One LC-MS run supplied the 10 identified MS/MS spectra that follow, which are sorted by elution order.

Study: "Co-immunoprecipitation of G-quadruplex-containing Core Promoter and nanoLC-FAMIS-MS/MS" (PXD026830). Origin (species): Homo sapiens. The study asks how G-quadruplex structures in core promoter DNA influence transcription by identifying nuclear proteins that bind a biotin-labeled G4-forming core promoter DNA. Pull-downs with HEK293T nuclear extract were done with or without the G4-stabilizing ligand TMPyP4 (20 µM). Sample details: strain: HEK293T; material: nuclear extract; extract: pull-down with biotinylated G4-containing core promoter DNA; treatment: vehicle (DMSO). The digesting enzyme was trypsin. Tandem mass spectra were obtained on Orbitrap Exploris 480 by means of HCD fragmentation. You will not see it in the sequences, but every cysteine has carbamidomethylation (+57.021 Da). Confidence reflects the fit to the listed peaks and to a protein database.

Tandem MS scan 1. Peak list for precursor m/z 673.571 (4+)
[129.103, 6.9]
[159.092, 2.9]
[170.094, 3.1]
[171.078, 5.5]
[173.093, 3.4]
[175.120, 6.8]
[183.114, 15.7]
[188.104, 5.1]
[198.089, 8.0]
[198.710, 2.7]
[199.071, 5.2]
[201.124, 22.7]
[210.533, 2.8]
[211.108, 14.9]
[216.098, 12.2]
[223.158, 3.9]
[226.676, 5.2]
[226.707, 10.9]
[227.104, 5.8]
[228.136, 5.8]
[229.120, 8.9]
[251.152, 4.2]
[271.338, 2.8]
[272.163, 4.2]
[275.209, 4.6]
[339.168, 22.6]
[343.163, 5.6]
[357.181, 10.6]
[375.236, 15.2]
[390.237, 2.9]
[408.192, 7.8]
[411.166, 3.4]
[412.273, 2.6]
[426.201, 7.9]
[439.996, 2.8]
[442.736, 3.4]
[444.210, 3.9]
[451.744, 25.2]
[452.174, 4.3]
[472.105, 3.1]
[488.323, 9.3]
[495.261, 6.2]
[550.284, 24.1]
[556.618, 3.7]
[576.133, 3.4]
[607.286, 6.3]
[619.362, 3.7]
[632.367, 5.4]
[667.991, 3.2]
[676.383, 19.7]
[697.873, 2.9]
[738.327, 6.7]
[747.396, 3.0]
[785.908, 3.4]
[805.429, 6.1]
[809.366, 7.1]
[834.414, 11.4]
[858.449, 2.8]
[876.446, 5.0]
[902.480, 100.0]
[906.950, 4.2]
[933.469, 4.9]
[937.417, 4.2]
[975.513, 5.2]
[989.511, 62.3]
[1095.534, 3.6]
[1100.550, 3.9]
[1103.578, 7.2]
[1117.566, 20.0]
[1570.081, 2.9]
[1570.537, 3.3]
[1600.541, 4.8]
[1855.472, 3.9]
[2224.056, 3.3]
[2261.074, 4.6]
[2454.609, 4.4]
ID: TDGHPVMAAGSPCGHIGLWDLEDKK [90%]
From protein: WD repeat-containing protein 36 (WDR36, Q8NI36)
Order not shown by the fragments: T1-H4, P5-V6, A9-G10, P12-I16, G17-L18, L21-E22
Matched peaks:
* 275.209 = y2
* 390.237 = y3
* 632.367 = y5
* 747.396 = y6
* 933.469 = y7
* 1103.578 = y9
* 834.414 = y14²⁺
* 556.618 = y14³⁺
* 411.166 = b4
* 607.286 = b6
* 738.327 = b7
* 809.366 = b8
* 937.417 = b10
* 129.103 = y1-H2O
* 199.071 = b2-H2O
* 159.092 = imm W
Looks chimeric with: EVQSPEGMISLR, charge 2, m/z 673.34; its peaks: y1 175.120, b2 229.120, b3 357.181, y3 375.236, b4 444.210, y4 488.323, y5 619.362, y6 676.383, y7 805.429, y8 902.480, y9 989.511, y10 1117.566

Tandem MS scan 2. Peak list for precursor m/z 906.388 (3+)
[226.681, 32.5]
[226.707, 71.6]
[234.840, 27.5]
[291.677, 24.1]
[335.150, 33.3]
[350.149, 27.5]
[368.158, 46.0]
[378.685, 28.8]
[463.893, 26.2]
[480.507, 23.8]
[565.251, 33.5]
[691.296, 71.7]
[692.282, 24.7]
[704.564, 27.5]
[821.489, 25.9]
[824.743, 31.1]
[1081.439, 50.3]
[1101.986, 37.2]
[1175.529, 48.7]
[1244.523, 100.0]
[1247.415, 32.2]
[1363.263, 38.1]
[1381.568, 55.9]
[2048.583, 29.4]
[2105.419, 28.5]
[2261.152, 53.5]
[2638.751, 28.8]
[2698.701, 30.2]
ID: ETHFNNLYSMVHYCENITECR [90%]
From protein: RecQ-like DNA helicase BLM (BLM, P54132)
Order not shown by the fragments: E1-H3, N5-V11, C14-I17, T18-E19, C20-R21
Matched peaks:
* 335.150 = y2
* 565.251 = y4
* 1081.439 = y8
* 1244.523 = y9
* 1381.568 = y10
* 691.296 = y10²⁺
* 1101.986 = y17²⁺
* 1175.529 = y18²⁺
* 368.158 = b3
* 350.149 = b3-H2O

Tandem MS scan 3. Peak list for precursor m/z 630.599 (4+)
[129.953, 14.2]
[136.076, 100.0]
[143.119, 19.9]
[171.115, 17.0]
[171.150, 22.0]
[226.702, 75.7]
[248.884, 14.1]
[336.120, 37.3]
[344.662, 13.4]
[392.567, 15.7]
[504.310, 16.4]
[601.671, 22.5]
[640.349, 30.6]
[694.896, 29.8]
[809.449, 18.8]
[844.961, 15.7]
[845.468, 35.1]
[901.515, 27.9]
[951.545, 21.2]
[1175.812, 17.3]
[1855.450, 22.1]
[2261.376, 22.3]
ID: GDYLAVVLATQGHTQVLIHQLSR [90%]
From protein: Ribosome biogenesis protein BOP1 (BOP1, Q14137)
Order not shown by the fragments: G1-Y3, L4-V7, T10-Q11, G12-I18, H19-R23
Matched peaks:
* 640.349 = y5
* 694.896 = y12²⁺
* 809.449 = y14²⁺
* 844.961 = y15²⁺
* 901.515 = y16²⁺
* 336.120 = b3
* 143.119 = internal-AV-CO
* 171.115 = internal-AV
* 136.076 = imm Y

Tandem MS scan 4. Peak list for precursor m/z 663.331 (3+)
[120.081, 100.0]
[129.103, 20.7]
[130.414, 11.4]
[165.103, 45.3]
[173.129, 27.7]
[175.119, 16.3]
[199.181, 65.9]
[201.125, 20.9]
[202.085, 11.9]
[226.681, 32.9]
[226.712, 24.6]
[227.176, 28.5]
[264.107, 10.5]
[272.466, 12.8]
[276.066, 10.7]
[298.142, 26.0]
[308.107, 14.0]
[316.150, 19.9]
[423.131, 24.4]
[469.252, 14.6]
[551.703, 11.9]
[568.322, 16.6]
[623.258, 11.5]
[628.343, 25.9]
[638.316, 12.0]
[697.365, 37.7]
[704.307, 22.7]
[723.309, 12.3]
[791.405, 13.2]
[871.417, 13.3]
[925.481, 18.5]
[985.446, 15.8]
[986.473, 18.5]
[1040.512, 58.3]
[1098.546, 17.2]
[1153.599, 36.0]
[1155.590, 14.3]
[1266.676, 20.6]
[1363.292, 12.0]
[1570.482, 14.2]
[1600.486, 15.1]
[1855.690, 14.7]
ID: FCDVTVLIDDIEVQGHK [99%]
From protein: Zinc finger and BTB domain-containing protein 26 (ZBTB26, Q9HCK0)
Order not shown by the fragments: F1-C2, V4-T5, D10-I11, Q14-K17
Matched peaks:
* 469.252 = y4
* 568.322 = y5
* 697.365 = y6
* 925.481 = y8
* 1040.512 = y9
* 1153.599 = y10
* 1266.676 = y11
* 308.107 = b2
* 423.131 = b3
* 623.258 = b5
* 129.103 = y1-H2O
* 704.307 = b6-H2O
* 298.142 = internal-DVT-H2O
* 316.150 = internal-DVT
* 120.081 = imm F

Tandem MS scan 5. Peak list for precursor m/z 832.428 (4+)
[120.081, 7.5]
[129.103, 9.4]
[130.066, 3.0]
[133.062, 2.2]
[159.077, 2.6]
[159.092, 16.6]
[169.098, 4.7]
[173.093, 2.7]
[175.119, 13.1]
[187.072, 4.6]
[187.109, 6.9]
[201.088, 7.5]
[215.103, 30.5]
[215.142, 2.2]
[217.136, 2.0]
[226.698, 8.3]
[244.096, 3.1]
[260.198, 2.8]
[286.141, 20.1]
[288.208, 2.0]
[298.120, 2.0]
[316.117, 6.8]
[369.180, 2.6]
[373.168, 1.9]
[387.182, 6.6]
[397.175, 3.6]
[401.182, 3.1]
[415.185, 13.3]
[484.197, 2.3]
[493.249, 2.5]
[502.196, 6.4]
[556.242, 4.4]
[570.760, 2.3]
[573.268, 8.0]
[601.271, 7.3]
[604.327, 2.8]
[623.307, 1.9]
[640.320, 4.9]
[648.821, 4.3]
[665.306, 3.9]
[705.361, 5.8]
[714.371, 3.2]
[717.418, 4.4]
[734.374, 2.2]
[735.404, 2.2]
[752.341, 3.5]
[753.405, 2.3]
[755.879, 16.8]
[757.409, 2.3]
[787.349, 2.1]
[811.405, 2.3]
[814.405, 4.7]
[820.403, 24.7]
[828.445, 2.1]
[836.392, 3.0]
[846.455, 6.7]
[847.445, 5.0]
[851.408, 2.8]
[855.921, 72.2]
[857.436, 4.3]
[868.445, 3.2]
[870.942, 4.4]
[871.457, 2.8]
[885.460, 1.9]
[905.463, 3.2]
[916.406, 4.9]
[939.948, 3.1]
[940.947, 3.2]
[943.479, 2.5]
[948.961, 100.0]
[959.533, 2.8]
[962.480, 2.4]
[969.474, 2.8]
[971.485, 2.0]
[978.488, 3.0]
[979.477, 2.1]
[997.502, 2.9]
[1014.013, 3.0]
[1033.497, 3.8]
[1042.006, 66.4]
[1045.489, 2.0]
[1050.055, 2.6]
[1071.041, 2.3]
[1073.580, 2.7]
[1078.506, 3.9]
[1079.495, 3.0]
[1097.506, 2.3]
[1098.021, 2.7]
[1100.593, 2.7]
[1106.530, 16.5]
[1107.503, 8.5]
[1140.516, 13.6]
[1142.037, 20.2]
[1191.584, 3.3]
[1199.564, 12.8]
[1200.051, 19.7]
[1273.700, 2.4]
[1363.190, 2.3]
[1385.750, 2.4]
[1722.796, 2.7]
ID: QHNIFLDQMTIDEDKLIAQNLELNETIK [90%]
From protein: Kinesin-like protein KIF11 (KIF11, P52732)
Order not shown by the fragments: Q1-I4, Q8-M9, I11-L16, I17-Q19, N24-T26, I27-K28
Matched peaks:
* 260.198 = y2
* 604.327 = y5
* 717.418 = y6
* 846.455 = y7
* 959.533 = y8
* 1073.580 = y9
* 1385.750 = y12
* 1050.055 = y18²⁺
* 1100.593 = y19²⁺
* 493.249 = b4
* 640.320 = b5
* 753.405 = b6
* 868.445 = b7
* 971.485 = b16²⁺
* 129.103 = y1-H2O
* 828.445 = y7-H2O
* 735.404 = b6-H2O
* 851.408 = b7-NH3
* 978.488 = b8-H2O
* 979.477 = b8-NH3
* 962.480 = b16-H2O²⁺
* 120.081 = imm F
Looks chimeric with: VDAEWWAETLRPYQSPFMDR, charge 3, m/z 833.06; its peaks: y1 175.119, b2 215.103, b3 286.141, b4 415.185, y5 665.306, y6 752.341, y9 1140.516

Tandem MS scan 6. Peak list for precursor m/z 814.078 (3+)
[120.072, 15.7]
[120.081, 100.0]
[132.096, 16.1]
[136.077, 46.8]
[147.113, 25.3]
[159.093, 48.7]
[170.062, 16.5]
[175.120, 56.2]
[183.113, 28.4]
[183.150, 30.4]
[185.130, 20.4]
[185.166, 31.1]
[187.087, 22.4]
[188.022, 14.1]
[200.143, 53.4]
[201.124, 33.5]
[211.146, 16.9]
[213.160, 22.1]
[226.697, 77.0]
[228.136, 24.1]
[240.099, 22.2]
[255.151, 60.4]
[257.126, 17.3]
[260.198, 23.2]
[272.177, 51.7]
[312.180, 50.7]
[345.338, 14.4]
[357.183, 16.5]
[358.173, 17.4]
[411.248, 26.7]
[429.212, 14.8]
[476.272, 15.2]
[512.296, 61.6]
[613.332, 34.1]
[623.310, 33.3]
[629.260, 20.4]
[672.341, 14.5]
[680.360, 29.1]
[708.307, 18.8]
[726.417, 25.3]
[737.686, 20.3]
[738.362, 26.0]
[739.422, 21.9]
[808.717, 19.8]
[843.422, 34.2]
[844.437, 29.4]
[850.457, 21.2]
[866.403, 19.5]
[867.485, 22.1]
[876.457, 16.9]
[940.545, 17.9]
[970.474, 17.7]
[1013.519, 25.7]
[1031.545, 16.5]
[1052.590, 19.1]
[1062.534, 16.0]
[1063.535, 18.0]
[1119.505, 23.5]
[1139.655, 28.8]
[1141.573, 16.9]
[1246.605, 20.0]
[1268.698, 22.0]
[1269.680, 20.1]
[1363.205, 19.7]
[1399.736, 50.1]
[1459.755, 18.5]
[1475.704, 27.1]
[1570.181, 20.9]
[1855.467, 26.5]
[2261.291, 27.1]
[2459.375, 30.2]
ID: WLDEQQQIMESLNVLHSELK [99%]
From protein: Centromere protein K (CENPK, Q9BS16)
Order not shown by the fragments: W1-D3, E4-I8, S11-V14, S17-E18
Matched peaks:
* 147.113 = y1
* 260.198 = y2
* 476.272 = y4
* 613.332 = y5
* 726.417 = y6
* 1139.655 = y10
* 1268.698 = y11
* 1399.736 = y12
* 1013.519 = y17²⁺
* 876.457 = y15-NH3²⁺
* 272.177 = a2
* 159.093 = imm W

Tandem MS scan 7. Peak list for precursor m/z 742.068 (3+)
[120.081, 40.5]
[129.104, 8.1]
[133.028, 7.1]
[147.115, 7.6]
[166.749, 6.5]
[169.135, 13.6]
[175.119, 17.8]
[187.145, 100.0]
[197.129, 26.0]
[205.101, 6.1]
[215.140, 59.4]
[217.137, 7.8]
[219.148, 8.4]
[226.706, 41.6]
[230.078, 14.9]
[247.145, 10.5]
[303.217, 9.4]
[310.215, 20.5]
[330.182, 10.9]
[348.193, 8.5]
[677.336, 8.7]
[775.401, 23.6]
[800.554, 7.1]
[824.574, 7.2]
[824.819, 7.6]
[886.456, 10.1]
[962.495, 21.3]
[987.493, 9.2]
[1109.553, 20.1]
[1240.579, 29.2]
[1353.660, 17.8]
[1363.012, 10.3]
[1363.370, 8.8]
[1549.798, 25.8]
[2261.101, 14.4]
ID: TLVFTLPVIMFCLEQEKR [90%]
From protein: Probable ATP-dependent RNA helicase DDX41 (DDX41, Q9UJV9)
Order not shown by the fragments: T1-L2, V3-L6, P7-V8, F11-E16
Matched peaks:
* 175.119 = y1
* 303.217 = y2
* 1109.553 = y8
* 1240.579 = y9
* 1353.660 = y10
* 677.336 = y10²⁺
* 1549.798 = y12
* 775.401 = y12²⁺
* 215.140 = b2
* 197.129 = b2-H2O
* 187.145 = a2
* 219.148 = internal-VF-CO
* 247.145 = internal-VF
* 310.215 = internal-LPV
* 330.182 = internal-VFT-H2O
* 348.193 = internal-VFT
* 120.081 = imm F

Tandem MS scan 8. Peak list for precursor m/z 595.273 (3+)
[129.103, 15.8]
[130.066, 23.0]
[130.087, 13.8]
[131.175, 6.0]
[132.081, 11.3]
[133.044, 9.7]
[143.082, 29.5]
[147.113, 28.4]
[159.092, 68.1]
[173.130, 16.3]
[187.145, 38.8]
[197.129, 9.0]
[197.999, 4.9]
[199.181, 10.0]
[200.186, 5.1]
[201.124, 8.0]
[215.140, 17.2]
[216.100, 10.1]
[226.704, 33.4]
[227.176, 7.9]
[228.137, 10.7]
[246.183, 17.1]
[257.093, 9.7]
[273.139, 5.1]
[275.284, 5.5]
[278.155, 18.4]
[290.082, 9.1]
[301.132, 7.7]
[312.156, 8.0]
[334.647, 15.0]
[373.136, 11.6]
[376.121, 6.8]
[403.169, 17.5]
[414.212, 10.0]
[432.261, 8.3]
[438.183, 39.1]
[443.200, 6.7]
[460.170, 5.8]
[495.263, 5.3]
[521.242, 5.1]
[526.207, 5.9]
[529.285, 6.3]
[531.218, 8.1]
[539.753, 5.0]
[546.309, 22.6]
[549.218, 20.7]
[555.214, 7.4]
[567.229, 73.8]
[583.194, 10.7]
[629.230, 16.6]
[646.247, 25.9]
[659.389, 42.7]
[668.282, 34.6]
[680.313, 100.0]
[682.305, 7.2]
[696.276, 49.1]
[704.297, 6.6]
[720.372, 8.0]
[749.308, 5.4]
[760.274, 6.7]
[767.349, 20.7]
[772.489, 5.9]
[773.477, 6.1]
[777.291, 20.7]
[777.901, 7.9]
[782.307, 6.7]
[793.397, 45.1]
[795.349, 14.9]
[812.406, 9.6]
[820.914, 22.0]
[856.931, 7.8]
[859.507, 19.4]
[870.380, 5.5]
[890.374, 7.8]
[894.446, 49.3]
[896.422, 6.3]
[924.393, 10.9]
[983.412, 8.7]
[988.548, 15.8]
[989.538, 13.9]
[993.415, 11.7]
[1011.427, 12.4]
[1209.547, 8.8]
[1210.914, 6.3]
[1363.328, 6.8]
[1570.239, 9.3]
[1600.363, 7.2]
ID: WSQEDMLTLLECMK [99%]
From protein: Nucleolar transcription factor 1 (UBTF, P17480)
Order not shown by the fragments: W1-E4
Matched peaks:
* 147.113 = y1
* 278.155 = y2
* 438.183 = y3
* 567.229 = y4
* 680.313 = y5
* 793.397 = y6
* 894.446 = y7
* 531.218 = b4
* 646.247 = b5
* 777.291 = b6
* 890.374 = b7
* 129.103 = y1-H2O
* 130.087 = y1-NH3
* 549.218 = y4-H2O
* 495.263 = y8-H2O²⁺
* 373.136 = internal-QED
* 376.121 = internal-EDM
* 403.169 = internal-LEC
* 460.170 = internal-SQED
* 133.044 = imm C(cam)
* 159.092 = imm W

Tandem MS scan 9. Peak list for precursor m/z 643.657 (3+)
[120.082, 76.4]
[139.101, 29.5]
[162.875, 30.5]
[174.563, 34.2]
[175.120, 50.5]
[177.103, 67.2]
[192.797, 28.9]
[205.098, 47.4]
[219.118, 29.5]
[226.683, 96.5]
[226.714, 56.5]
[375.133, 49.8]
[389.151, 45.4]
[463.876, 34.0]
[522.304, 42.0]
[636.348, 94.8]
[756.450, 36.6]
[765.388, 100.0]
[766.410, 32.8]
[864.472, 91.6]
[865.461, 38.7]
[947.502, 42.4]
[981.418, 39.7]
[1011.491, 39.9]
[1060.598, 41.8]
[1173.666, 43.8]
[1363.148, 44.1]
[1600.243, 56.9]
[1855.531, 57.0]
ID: GFLCDVIIM(ox)VENSIFR [90%]
From protein: Hypermethylated in cancer 2 protein (HIC2, Q96JB3)
Order not shown by the fragments: G1-F2, L3-I8, S13-F15
Matched peaks:
* 175.120 = y1
* 522.304 = y4
* 636.348 = y5
* 765.388 = y6
* 864.472 = y7
* 1011.491 = y8
* 205.098 = b2
* 947.502 = y8-CH4SO
* 1173.666 = y10-CH4SO
* 177.103 = a2
* 375.133 = internal-CDV
* 389.151 = internal-LCD
* 120.082 = imm F

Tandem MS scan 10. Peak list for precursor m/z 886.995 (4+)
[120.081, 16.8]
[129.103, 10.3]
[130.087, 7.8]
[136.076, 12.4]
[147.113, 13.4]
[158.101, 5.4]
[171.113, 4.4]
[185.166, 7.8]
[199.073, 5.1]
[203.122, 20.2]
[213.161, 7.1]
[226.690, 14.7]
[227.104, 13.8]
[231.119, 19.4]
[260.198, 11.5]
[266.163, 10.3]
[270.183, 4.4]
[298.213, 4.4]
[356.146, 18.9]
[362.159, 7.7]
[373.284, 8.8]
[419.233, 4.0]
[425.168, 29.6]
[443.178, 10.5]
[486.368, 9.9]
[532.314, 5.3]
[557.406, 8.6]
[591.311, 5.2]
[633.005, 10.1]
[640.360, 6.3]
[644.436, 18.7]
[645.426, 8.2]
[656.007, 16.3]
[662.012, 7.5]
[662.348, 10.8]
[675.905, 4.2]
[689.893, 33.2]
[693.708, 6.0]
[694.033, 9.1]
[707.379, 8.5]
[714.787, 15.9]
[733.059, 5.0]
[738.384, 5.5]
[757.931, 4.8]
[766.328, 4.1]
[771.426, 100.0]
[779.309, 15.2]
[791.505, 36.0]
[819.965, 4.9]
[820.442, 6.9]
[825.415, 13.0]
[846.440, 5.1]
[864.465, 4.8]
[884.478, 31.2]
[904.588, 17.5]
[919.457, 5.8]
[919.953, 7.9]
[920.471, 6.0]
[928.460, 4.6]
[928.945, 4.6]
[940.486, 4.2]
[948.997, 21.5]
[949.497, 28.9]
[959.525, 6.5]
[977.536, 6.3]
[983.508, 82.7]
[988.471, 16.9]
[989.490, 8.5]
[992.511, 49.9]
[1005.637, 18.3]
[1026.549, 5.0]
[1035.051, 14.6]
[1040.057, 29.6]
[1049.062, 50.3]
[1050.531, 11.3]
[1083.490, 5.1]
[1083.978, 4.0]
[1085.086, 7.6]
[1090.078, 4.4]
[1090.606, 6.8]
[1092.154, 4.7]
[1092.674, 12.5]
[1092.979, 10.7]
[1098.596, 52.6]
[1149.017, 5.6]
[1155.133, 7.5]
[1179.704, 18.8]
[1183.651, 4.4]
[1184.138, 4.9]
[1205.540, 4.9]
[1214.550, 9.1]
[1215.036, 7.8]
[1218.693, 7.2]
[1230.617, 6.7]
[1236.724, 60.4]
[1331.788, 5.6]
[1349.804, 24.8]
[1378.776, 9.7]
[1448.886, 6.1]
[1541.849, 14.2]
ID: KHHYLRPSLFVYPEESLVIGSSTLFSALLIK [99%]
From protein: X-ray repair cross-complementing protein 6 (XRCC6, P12956)
Order not shown by the fragments: K1-H2, H3-F10
Matched peaks:
* 147.113 = y1
* 260.198 = y2
* 373.284 = y3
* 486.368 = y4
* 557.406 = y5
* 644.436 = y6
* 791.505 = y7
* 904.588 = y8
* 1005.637 = y9
* 1092.674 = y10
* 1179.704 = y11
* 1236.724 = y12
* 1349.804 = y13
* 1448.886 = y14
* 266.163 = b2
* 640.360 = b10²⁺
* 1378.776 = b11
* 689.893 = b11²⁺
* 1541.849 = b12
* 771.426 = b12²⁺
* 819.965 = b13²⁺
* 884.478 = b14²⁺
* 948.997 = b15²⁺
* 633.005 = b15³⁺
* 992.511 = b16²⁺
* 662.012 = b16³⁺
* 1049.062 = b17²⁺
* 1098.596 = b18²⁺
* 1155.133 = b19²⁺
* 1183.651 = b20²⁺
* 129.103 = y1-H2O
* 130.087 = y1-NH3
* 1331.788 = y13-H2O
* 662.348 = b5-NH3
* 940.486 = b15-NH3²⁺
* 983.508 = b16-H2O²⁺
* 1040.057 = b17-H2O²⁺
* 1090.078 = b18-NH3²⁺
* 171.113 = internal-IG
* 185.166 = internal-LV-CO
* 213.161 = internal-LV
* 227.104 = internal-PE
* 270.183 = internal-VIG
* 298.213 = internal-ALL
* 356.146 = internal-PEE
* 419.233 = internal-LFSA
* 443.178 = internal-PEES
* 707.379 = internal-PSLFVY
* 120.081 = imm F
* 136.076 = imm Y
* 949.497 = b15²⁺ M+1